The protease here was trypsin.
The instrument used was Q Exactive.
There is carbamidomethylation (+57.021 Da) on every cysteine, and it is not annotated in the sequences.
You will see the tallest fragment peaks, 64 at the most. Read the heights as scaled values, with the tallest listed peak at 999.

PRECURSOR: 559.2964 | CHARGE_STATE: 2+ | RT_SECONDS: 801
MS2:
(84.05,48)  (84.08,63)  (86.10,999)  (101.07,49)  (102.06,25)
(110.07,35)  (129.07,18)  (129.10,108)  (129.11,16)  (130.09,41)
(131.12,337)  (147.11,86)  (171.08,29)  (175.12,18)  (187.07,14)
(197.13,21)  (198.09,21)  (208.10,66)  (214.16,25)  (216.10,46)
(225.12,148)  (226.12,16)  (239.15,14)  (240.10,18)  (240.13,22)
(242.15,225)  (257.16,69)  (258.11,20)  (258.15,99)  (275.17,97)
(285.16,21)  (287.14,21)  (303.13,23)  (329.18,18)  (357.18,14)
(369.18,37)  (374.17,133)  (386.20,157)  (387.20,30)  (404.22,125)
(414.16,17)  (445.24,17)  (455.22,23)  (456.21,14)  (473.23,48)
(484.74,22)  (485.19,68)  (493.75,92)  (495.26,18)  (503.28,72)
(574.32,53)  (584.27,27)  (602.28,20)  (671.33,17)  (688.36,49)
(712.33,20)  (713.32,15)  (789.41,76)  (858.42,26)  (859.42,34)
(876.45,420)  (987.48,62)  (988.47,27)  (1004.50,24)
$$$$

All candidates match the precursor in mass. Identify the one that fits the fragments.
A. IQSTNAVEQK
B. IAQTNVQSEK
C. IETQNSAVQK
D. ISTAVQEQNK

Candidate A.

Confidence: 99%
Fragment assignments: 84.05 [immonium E-H2O] | 84.08 [immonium K-NH3] | 86.10 [immonium L/I] | 101.07 [immonium Q] | 102.06 [immonium E] | 129.10 [y1-H2O] | 130.09 [y1-NH3] | 147.11 [y1] | 198.09 [QS-H2O internal] | 214.16 [a2] | 216.10 [QS internal] | 225.12 [b2-NH3] | 240.10 [EQ-H2O internal] | 242.15 [b2] | 257.16 [y2-H2O] | 258.11 [EQ internal] | 258.15 [y2-NH3] | 275.17 [y2] | 285.16 [NAV internal] | 287.14 [TNA internal] | 303.13 [STN internal] | 329.18 [b3] | 357.18 [VEQ internal] | 374.17 [STNA internal] | 386.20 [y3-H2O] | 404.22 [y3] | 493.75 [y9-H2O++] | 503.28 [y4] | 574.32 [y5] | 671.33 [y6-NH3] | 688.36 [y6] | 789.41 [y7] | 859.42 [y8-NH3] | 876.45 [y8] | 987.48 [y9-NH3] | 1004.50 [y9]